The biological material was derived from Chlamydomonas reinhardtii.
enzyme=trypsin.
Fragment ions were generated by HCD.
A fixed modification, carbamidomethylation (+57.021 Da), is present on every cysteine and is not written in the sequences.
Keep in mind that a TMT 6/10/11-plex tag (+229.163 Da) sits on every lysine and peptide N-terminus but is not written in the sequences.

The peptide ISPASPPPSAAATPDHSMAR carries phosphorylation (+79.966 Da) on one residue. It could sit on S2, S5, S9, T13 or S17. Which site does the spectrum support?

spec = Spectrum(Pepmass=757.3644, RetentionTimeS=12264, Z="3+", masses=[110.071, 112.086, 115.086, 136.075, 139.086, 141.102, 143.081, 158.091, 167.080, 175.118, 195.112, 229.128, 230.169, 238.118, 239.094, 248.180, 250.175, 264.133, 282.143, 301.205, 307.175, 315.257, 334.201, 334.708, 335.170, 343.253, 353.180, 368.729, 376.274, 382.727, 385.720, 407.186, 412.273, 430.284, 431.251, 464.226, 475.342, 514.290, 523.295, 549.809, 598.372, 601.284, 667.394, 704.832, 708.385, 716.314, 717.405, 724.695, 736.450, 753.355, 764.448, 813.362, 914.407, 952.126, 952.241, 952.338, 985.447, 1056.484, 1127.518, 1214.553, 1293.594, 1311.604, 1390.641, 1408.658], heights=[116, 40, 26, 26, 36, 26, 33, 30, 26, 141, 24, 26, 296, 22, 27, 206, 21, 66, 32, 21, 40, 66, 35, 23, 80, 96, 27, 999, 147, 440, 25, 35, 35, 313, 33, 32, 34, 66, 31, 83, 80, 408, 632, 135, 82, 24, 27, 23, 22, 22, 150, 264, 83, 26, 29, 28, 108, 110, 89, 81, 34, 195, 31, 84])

Modified at S5: ISPAS[+79.9663]PPPSAAATPDHSMAR. Agreement with b2 at 430.284 and b4 at 598.372 is found for S5 but not for S2. The modification must be on S5, not on S9, to fit y14++ at 704.832, y13 at 1311.604 and y14 at 1408.658. Modification at S5 explains y14++ at 704.832, y10 at 1056.484 and y13 at 1311.604; modification at T13 does not.

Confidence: very high, 99%
Peak identities:
mz,ion
667.394,b5-H3PO4
601.284,y5
430.284,b2
230.169,whole tag
813.362,y7
1311.604,y13
764.448,b6-H3PO4
175.118,y1
704.832,y14++
110.071,Imm-H
1056.484,y10
985.447,y9
343.253,b1
1127.518,y11
1408.658,y14
914.407,y8
1214.553,y12
598.372,b4
264.133,int(PPS-H2O)
315.257,a1
112.086,Imm-R-NH3
412.273,b2-H2O
407.186,y7++
1293.594,y13-H2O
143.081,int(AA)
464.226,y4
282.143,int(PPS)
1390.641,y14-H2O
158.091,y1-NH3
353.180,int(PPSA)
115.086,int(AA-CO)
229.128,y2-NH3
716.314,y6
195.112,int(PP)
753.355,y15++